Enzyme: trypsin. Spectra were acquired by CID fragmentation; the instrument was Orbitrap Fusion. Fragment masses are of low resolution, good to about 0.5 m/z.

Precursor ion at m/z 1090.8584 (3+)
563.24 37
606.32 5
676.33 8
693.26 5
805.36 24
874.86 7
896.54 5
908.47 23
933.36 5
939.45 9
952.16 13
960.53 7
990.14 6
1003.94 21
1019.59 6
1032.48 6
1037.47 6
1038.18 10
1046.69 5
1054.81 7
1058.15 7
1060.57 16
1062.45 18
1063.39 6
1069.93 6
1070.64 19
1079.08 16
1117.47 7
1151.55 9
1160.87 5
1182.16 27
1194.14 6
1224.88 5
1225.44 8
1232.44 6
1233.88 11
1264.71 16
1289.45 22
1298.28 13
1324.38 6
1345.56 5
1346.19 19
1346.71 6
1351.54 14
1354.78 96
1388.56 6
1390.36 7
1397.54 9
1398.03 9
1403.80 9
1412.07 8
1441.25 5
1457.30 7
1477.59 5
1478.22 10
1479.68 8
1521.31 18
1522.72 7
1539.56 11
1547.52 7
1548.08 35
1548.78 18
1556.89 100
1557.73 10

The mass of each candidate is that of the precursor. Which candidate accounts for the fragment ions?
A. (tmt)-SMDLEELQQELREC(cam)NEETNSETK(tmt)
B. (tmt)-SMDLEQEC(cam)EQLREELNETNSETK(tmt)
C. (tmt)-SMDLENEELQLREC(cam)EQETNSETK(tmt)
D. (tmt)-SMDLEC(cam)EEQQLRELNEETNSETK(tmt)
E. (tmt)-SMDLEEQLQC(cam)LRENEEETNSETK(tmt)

Selected: B, (tmt)-SMDLEQEC(cam)EQLREELNETNSETK(tmt).

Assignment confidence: very high
Fragment matches:
1354.78  y20++
563.24  b3
1182.16  b17++
805.36  b5
908.47  y6
1003.94  b14++
1062.45  b7
1264.71  y9
1060.57  b15++
1351.54  b9
1298.28  y19++
1233.88  y18++
939.45  b13++
1397.54  b21++
1151.55  y8
676.33  b4
1479.68  b10
1412.07  y21++
1117.47  b16++
874.86  b12++
960.53  y14++
1522.72  y11
1063.39  b7 isotope
1037.47  y7
1388.56  b21-H2O++
1019.59  y7-H2O
1232.44  b18++
693.26  y4
1477.59  y22++
896.54  y13++
606.32  y3
933.36  b6